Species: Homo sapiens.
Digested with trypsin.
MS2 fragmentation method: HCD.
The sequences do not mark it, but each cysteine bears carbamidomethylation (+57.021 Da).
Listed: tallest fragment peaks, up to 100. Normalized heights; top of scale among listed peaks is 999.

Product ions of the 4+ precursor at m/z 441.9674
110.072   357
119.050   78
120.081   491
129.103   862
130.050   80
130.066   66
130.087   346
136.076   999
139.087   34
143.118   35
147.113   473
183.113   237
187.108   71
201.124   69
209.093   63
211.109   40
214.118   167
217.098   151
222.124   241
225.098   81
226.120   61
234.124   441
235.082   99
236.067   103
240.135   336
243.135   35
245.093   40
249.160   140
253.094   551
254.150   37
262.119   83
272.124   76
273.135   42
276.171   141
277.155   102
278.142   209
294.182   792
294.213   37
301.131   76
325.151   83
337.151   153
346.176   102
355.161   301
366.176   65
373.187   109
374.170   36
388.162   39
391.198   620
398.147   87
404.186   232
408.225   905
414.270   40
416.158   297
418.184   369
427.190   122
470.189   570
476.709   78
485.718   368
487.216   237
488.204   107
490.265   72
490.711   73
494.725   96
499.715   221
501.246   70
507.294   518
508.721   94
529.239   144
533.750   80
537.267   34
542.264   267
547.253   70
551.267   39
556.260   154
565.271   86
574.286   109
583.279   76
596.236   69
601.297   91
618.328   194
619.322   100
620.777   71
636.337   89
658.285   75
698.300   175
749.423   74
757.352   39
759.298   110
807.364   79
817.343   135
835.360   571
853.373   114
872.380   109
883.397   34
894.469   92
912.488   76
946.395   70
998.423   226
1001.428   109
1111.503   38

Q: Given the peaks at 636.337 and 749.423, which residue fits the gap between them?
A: The match is leucine or isoleucine (L/I): gap 113.086, residue mass 113.084.

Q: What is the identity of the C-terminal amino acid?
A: It is lysine (K).

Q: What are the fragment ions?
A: y(1) +K 147.113 | y(2) +F 294.182 | y(3) +N 408.225 | y(4) +V 507.294 | y(4)^2 254.150 | y(5) +E 636.337 | y(6) +L 749.423 | y(7) +Y 912.488 | b(4) 488.204 | b(7) +IDH 853.373 | b(7)^2 427.190 | b(8)^2 +Y 508.721 | y(1)-18 129.103 | y(1)-17 130.087 | y(2)-18 276.171 | y(2)-17 277.155 | y(3)-17 391.198 | y(4)-17 490.265 | y(5)-18 618.328 | y(7)-18 894.469 | b(2)-18 240.135 | b(3)-18 355.161 | b(4)-18 470.189 | b(5)-18 583.279 | b(6)-18 698.300 | b(7)-18 835.360 | b(7)-18^2 418.184 | b(8)-18 998.423 | b(8)-18^2 499.715 | b(9)-18 1111.503 | b(9)-18^2 556.260 | b(10)-18^2 620.777 | internal VN 214.118 | internal DH-28 225.098 | internal NF-28 234.124 | internal LE 243.135 | internal DH 253.094 | internal NF 262.119 | internal HY-28 273.135 | internal HY 301.131 | internal IDH 366.176 | internal DHY 416.158 | internal IDHY 529.239 | immonium H 110.072 | immonium F 120.081 | immonium Y 136.076

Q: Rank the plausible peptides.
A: EKDDIDHYLEVNFK (prob. 99%)

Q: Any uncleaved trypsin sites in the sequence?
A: The count is 1, after K2.

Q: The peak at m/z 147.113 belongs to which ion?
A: mz=147.113; ion=y(1); description=the last residue (K), charge 1+

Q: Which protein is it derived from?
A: Tetratricopeptide repeat protein 29 (TTC29, Q8NA56), residues 37 to 50.